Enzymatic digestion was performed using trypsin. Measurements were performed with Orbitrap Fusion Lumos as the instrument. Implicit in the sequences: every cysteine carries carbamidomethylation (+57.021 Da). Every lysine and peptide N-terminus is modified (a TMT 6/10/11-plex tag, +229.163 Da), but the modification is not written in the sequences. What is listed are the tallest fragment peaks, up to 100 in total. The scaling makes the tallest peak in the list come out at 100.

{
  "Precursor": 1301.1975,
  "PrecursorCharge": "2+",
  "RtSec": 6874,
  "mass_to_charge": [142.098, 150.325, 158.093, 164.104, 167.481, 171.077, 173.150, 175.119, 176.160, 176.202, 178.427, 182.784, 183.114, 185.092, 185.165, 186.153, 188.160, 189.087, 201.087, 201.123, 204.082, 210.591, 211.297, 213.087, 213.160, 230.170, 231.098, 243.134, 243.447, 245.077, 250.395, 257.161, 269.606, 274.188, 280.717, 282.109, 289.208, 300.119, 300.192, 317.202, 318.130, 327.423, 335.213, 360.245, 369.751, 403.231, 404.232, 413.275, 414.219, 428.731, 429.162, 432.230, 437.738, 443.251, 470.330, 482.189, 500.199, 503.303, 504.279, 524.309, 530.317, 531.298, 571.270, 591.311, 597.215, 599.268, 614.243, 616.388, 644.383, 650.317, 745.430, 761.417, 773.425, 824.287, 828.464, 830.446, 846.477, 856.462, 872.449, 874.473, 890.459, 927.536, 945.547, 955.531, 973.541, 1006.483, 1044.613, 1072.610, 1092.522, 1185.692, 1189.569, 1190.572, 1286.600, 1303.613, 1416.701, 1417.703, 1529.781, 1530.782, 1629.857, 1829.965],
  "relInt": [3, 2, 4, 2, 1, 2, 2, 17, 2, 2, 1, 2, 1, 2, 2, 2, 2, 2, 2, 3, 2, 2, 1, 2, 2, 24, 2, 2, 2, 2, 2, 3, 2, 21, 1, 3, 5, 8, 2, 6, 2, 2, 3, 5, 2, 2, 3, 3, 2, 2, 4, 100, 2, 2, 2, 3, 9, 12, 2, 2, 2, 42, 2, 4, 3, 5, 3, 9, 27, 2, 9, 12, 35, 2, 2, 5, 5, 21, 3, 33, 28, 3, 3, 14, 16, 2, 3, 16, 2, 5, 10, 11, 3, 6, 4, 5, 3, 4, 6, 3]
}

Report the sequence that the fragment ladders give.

A neutral mass of 2600.380 Da follows from the precursor at m/z 1301.1975 with charge 2+.

y series, C-terminal end first, starting from the mass of water plus a proton (19.018):
y1 175.119: +156.101 = R
y2 274.188: +99.069 = V
y3 403.231: +129.043 = E
y4 504.279: +101.048 = T
y5 591.311: +87.032 = S
y7 761.417: +170.106 = a gap consistent with A + V, or G + L/I
y8 890.459: +129.042 = E
y10 1092.522: +202.063 = a gap consistent with A + M, or D + S
y11 1189.569: +97.047 = P
y12 1303.613: +114.044 = N
y13 1416.701: +113.088 = L/I
y14 1529.781: +113.080 = L/I
From the last y ion to the whole peptide (MH+): 1071.61 = a gap that this step does not resolve

In the b series, reading runs from the N-terminus and begins at a proton (1.007):
b1 317.202: +316.195 = S with the terminal +229.16
b2 432.230: +115.028 = D
b3 531.298: +99.068 = V
b4 644.383: +113.085 = L/I
b5 773.425: +129.042 = E
b6 874.473: +101.048 = T
b7 973.541: +99.068 = V
b8 1072.610: +99.069 = V
b9 1185.692: +113.082 = L/I

Reading, N- to C-terminus: SDVLETVVLLNP<202.063>E<170.106>STEVR (unresolved stretches are given as masses). L stands for leucine or isoleucine, which have the same mass.

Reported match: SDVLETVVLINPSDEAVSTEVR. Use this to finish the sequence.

SD weighs 202.059, for the gap of 202.063.
AV weighs 170.106, for the gap of 170.106.
Peptide mass: 2600.375 Da (calculated).

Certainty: almost certain
Fragment ions: 175.119 = y1; 274.188 = y2; 403.231 = y3; 504.279 = y4; 591.311 = y5; 761.417 = y7; 890.459 = y8; 1092.522 = y10; 1189.569 = y11; 1303.613 = y12; 1416.701 = y13; 1529.781 = y14; 317.202 = b1; 432.230 = b2; 531.298 = b3; 644.383 = b4; 773.425 = b5; 874.473 = b6; 973.541 = b7; 1072.610 = b8; 1185.692 = b9; 158.093 = y1-NH3; 257.161 = y2-NH3; 872.449 = y8-H2O; 414.219 = b2-H2O; 856.462 = b6-H2O; 955.531 = b7-H2O; 289.208 = a1; 404.232 = a2; 503.303 = a3; 616.388 = a4; 745.430 = a5; 846.477 = a6; 945.547 = a7; 1044.613 = a8; 171.077 = int ST-H2O; 183.114 = int TV-H2O; 185.092 = int PS; 185.165 = int VL-CO; 189.087 = int ST; 201.087 = int EA; 201.123 = int TV; 213.087 = int ET-H2O; 213.160 = int VL; 231.098 = int ET; 243.134 = int LE; 245.077 = int DE; 282.109 = int PSD-H2O; 300.119 = int PSD; 300.192 = int TVV; 318.130 = int STE; 413.275 = int TVVL; 429.162 = int PSDE; 443.251 = int VLET; 500.199 = int PSDEA; 599.268 = int PSDEAV; 230.170 = cleaved tag; 1190.572 = y11 isotope; 1417.703 = y13 isotope; 1530.782 = y14 isotope